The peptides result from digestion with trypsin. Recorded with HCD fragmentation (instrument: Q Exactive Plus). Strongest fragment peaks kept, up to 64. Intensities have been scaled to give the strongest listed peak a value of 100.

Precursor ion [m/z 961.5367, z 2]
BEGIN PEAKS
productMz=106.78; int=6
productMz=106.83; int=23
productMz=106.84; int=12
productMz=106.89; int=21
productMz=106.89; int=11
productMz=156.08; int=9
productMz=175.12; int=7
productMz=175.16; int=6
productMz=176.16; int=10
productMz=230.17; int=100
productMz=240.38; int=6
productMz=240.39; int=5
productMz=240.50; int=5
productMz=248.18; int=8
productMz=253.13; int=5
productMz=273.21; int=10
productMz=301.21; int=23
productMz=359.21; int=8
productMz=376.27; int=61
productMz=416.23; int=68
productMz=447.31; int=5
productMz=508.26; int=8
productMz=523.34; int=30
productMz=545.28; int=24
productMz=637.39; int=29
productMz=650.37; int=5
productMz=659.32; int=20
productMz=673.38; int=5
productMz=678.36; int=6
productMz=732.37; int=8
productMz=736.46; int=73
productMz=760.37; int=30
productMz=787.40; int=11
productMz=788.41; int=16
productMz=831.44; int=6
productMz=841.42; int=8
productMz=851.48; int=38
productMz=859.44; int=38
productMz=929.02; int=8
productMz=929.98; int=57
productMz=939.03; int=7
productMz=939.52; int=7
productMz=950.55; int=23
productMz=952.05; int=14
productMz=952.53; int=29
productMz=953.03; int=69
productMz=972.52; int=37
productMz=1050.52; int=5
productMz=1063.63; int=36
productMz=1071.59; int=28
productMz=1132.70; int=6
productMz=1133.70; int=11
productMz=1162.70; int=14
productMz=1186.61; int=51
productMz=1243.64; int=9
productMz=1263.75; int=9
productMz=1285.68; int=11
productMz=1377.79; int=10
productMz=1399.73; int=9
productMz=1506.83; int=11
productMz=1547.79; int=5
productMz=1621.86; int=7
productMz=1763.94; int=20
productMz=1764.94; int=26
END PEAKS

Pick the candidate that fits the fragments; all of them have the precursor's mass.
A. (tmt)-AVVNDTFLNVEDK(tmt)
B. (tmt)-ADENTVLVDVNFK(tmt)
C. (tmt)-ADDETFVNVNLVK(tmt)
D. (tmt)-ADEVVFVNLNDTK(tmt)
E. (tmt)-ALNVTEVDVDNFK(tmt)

Result: B, (tmt)-ADENTVLVDVNFK(tmt). Count of matched b and y ions: 3 for A, 23 for B, 5 for C, 7 for D and 9 for E.

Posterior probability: 0.99
Fragment matches:
tag ion: 230.17
y4: 736.46
precursor-NH3²⁺: 953.03
b2: 416.23
y1: 376.27
b9: 1186.61
y5: 851.48
b6: 859.44
b7: 972.52
y7: 1063.63
y2: 523.34
b5: 760.37
precursor-H2O²⁺: 952.53
y3: 637.39
b8: 1071.59
b3: 545.28
b1: 301.21
y6: 950.55
b4: 659.32
y8: 1162.70
y11: 1506.83
b10: 1285.68
y10: 1377.79
a1: 273.21
b11: 1399.73
y9: 1263.75
b6-H2O: 841.42
a5: 732.37
y12: 1621.86
a6: 831.44